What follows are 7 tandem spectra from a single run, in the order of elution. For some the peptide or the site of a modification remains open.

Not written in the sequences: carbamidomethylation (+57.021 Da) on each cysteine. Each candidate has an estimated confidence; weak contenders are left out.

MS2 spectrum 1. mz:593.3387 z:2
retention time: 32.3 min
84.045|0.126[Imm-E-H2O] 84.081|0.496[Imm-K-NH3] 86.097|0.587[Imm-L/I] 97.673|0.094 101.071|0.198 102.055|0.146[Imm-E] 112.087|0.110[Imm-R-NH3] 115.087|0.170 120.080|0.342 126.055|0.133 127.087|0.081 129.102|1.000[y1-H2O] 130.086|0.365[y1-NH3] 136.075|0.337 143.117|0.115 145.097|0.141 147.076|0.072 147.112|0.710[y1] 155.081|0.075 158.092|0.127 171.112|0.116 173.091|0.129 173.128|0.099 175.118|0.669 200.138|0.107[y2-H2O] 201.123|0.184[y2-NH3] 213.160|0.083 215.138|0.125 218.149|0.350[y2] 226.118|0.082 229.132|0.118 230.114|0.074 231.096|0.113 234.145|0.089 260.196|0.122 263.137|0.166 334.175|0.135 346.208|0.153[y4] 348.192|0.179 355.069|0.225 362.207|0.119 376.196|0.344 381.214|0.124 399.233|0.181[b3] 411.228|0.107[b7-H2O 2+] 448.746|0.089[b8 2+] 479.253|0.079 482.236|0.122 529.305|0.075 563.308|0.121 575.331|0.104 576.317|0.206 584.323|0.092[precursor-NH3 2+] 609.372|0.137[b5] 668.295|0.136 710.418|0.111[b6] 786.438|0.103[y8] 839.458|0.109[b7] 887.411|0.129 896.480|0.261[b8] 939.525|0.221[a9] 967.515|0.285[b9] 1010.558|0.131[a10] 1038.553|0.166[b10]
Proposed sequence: RLEPLTEGAAK selected as M+1 (99%)
Intensity explained: 51%

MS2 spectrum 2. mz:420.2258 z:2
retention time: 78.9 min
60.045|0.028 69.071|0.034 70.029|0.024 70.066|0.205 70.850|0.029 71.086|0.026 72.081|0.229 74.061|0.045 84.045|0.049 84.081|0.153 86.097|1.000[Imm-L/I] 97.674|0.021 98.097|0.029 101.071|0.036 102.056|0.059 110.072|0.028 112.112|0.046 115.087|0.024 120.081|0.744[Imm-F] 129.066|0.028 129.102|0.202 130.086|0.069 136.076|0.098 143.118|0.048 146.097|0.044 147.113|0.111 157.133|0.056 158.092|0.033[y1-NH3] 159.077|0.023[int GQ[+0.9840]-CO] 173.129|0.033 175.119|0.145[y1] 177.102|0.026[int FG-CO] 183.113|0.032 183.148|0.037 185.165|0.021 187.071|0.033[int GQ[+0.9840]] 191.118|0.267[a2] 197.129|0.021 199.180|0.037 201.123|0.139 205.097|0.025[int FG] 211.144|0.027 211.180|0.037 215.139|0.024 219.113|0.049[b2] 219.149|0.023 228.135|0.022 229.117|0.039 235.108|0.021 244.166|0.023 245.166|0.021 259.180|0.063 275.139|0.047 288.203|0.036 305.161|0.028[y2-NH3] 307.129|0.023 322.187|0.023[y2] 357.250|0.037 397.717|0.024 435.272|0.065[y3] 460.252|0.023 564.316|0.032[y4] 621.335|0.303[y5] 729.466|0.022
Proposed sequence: AFGQ[+0.9840]LFR (99%)
Intensity explained: 52%

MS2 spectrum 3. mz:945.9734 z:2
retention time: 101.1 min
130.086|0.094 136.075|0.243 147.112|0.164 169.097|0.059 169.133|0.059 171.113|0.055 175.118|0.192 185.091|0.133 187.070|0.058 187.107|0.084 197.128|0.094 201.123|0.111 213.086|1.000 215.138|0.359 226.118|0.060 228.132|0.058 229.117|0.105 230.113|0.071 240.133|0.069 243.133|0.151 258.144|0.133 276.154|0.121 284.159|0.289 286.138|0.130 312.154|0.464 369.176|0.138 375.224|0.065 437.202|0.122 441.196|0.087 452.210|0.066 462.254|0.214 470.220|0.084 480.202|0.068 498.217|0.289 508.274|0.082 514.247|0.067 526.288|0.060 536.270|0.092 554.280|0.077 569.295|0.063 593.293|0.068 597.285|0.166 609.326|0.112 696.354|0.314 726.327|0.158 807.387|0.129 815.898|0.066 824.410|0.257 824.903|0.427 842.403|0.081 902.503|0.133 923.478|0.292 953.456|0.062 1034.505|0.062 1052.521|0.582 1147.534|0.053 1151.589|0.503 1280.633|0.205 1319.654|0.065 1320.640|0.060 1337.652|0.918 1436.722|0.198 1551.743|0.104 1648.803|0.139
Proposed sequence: none found

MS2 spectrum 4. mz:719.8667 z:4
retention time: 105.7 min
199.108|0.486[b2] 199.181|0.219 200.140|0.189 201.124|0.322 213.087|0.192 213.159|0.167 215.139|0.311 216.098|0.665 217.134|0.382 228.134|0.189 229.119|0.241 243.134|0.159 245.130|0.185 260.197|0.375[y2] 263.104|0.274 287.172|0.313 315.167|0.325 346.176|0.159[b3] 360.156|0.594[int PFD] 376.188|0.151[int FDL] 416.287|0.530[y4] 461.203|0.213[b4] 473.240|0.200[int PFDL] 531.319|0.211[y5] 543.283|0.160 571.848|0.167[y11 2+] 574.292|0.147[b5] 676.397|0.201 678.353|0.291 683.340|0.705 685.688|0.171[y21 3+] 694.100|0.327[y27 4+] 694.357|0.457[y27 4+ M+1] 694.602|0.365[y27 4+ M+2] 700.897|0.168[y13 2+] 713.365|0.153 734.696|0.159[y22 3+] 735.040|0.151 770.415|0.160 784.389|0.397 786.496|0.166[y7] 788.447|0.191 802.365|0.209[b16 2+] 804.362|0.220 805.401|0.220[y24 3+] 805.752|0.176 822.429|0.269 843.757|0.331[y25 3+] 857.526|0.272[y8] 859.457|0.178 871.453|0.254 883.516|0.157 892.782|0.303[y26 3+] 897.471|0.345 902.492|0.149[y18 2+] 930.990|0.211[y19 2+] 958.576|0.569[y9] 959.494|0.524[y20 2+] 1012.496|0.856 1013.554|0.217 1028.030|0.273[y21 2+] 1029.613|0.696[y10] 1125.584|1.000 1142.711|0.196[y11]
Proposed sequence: TPFDLVM[+15.9949]HGGSGSTAEEIATAVRN[+0.9840]GVIK selected as M+2 (50%)

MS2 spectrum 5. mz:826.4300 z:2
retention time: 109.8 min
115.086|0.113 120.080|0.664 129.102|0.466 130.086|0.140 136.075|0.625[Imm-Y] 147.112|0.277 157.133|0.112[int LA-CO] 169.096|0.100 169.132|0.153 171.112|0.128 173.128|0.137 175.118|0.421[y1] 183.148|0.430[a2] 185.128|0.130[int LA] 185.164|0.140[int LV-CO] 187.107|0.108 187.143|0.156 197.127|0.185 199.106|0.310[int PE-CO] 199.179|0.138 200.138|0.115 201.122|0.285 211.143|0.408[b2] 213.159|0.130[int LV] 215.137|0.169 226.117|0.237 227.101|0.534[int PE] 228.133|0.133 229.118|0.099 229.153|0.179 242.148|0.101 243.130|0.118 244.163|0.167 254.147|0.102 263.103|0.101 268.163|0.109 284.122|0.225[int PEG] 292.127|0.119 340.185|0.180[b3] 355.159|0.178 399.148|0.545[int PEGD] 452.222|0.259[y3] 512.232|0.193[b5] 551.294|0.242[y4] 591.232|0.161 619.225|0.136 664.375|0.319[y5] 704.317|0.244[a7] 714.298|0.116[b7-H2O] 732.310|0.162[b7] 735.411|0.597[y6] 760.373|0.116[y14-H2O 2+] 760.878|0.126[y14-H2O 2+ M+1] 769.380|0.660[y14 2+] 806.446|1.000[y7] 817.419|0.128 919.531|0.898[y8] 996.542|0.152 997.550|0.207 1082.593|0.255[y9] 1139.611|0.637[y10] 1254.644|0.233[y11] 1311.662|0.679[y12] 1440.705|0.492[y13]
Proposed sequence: LPEGDGYLAALVNYR selected as M+1 (99%)
Intensity explained: 66%

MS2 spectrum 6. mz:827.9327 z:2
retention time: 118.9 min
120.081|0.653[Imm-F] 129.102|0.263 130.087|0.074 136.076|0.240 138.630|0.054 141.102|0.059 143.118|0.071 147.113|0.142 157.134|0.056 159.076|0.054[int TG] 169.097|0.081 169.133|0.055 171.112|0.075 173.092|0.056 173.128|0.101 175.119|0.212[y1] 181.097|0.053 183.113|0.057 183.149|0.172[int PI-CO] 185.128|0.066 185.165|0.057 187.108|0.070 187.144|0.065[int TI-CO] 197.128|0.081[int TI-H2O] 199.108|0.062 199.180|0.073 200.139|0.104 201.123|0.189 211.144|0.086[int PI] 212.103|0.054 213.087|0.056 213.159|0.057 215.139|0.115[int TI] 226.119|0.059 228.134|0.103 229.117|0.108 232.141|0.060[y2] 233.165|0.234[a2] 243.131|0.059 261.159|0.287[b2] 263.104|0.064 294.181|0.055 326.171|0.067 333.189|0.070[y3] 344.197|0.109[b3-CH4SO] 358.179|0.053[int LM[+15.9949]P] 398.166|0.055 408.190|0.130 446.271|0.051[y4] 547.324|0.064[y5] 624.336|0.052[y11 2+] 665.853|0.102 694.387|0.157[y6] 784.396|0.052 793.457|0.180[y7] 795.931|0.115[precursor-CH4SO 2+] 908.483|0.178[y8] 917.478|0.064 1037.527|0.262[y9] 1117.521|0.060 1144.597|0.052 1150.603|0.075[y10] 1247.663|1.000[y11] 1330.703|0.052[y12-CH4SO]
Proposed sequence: FLM[+15.9949]PIEDVFTITGR (99%)
Intensity explained: 58% | Cleavage: one end was not made by the enzyme

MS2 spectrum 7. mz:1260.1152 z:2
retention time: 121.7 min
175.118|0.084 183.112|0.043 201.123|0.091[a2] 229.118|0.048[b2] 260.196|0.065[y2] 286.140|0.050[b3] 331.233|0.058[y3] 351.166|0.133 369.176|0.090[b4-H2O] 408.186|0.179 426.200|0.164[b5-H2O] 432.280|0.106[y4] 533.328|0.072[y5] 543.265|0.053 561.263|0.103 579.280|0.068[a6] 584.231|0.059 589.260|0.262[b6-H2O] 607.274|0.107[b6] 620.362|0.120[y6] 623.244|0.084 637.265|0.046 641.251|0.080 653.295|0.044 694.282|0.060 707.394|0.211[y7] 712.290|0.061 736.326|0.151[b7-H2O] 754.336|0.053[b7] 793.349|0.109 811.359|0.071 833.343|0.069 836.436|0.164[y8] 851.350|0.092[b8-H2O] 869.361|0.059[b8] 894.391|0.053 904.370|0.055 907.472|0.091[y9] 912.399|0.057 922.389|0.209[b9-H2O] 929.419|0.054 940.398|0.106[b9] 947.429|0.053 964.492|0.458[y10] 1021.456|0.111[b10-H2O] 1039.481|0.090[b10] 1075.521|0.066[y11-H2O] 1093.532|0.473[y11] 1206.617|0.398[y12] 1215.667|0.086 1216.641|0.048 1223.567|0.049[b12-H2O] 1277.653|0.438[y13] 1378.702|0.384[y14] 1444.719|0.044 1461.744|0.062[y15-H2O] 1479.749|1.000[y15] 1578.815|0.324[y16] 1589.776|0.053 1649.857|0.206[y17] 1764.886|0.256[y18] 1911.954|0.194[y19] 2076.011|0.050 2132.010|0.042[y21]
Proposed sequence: EVGTGYFDAVTTAIEGAESSTTALK selected as M+1 (99%)
Intensity explained: 79%

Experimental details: The sample was digested using trypsin. Acquisition: HCD on Q Exactive Plus.